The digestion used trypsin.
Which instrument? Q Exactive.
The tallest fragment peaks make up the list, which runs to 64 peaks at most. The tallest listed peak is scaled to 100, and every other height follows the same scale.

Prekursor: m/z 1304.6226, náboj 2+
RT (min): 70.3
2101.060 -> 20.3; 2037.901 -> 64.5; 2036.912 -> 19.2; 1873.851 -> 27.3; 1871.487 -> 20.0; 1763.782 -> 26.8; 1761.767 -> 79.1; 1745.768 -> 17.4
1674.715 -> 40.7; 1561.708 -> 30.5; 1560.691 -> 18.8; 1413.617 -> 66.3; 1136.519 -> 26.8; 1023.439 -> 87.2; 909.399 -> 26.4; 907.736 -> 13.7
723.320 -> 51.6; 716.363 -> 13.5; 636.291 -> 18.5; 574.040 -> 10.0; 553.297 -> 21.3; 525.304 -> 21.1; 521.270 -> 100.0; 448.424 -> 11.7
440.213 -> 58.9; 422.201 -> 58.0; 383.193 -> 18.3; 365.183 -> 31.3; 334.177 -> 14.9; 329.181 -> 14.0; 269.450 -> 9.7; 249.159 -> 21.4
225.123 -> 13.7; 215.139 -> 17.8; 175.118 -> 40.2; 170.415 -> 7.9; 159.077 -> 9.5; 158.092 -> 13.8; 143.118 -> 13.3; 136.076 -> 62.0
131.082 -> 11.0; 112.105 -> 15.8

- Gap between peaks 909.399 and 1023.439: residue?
  With a residue mass of 114.043, asparagine (N) matches the gap of 114.040.

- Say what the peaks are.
  * 521.270 = y5
* 1023.439 = y9
* 1761.767 = y15
* 1413.617 = y12
* 2037.901 = y17
* 136.076 = immonium Y
* 440.213 = b5-H2O
* 723.320 = y7
* 1674.715 = y14
* 175.118 = y1
* 1136.519 = y10
* 909.399 = y8
* 553.297 = b6-H2O
* 1560.691 = y13
* 636.291 = y6
* 383.193 = b4-H2O
* 215.139 = a2
* 329.181 = internal LGTG
* 158.092 = y1-NH3
* 225.123 = b2-H2O
* 716.363 = b7-H2O
* 131.082 = internal GT-CO
* 159.077 = internal GT

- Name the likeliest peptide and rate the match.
  ELGTGIYISNFNYLNWSDTSSAR (confidence 0.99)

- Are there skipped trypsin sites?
  No missed sites.